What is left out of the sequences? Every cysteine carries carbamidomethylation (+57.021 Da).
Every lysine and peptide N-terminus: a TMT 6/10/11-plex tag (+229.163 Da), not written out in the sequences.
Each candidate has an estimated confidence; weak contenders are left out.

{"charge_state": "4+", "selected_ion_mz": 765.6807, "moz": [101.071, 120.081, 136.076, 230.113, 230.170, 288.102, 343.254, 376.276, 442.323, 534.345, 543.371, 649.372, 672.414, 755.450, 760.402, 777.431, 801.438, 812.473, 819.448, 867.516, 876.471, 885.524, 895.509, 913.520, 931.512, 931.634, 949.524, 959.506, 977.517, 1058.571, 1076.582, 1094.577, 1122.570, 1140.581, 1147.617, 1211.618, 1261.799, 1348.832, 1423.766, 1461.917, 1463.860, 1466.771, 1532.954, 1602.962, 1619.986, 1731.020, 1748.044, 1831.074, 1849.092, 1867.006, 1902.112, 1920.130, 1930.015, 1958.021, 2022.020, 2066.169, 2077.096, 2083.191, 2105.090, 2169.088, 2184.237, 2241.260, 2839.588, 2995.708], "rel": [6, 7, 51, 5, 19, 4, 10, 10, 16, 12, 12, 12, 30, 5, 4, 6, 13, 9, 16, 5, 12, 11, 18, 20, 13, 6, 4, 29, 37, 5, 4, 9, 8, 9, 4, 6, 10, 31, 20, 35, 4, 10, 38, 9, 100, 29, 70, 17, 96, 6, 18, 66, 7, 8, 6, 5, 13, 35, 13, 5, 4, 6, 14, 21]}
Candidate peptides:
#1 LVTEM[Oxidation]GTYATQSALSSSRPTKK	near certain, 99%
Modifications: oxidation on M5; Molecular formula: C124[13C]12H230N31[15N]3O42S; Monoisotopic mass: 3058.6941 Da; Backbone bonds with an ion: 17 of 21; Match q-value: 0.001; Organism: Homo sapiens; Neutral mass: 3058.694 Da; Stretches of unproven order: S16-R18, P19-K21
Explained peaks: imm. Q = 101.071; imm. Y = 136.076; internal-TQ = 230.113; cleaved tag = 230.170; b1 = 343.254; y1 = 376.276; b2 = 442.323; b3 = 543.371; b4 = 672.414; b5-CH4SO = 755.450; b5-H2O = 801.438; b6-CH4SO = 812.473; b5 = 819.448; b6 = 876.471; b7-CH4SO = 913.520; y4 = 931.634; a7 = 949.524; b7-H2O = 959.506; b7 = 977.517; b8-CH4SO = 1076.582; b8-H2O = 1122.570; b8 = 1140.581; b9-CH4SO = 1147.617; b9 = 1211.618; y7 = 1261.799; y8 = 1348.832; y9 = 1461.917; y10 = 1532.954; y11-NH3 = 1602.962; y11 = 1619.986; y12-NH3 = 1731.020; y12 = 1748.044; y13-H2O = 1831.074; y13 = 1849.092; y14-H2O = 1902.112; y14 = 1920.130; y15-NH3 = 2066.169; y15 = 2083.191; y16 = 2184.237; y17 = 2241.260

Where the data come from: Sample origin: Homo sapiens. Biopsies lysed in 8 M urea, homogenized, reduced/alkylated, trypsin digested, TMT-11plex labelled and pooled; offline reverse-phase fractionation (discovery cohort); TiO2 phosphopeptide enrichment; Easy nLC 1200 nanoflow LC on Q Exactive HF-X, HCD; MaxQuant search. Recorded for this sample: material: esophageal biopsy; multiplexed: Barrett's esophagus, paired adjacent normal and non-Barrett's control biopsies. Digestion protease: trypsin. The peptides were measured on Q Exactive HF-X. The peak lists were processed by MaxQuant, which moves fragments of known charge to their 1+ m/z.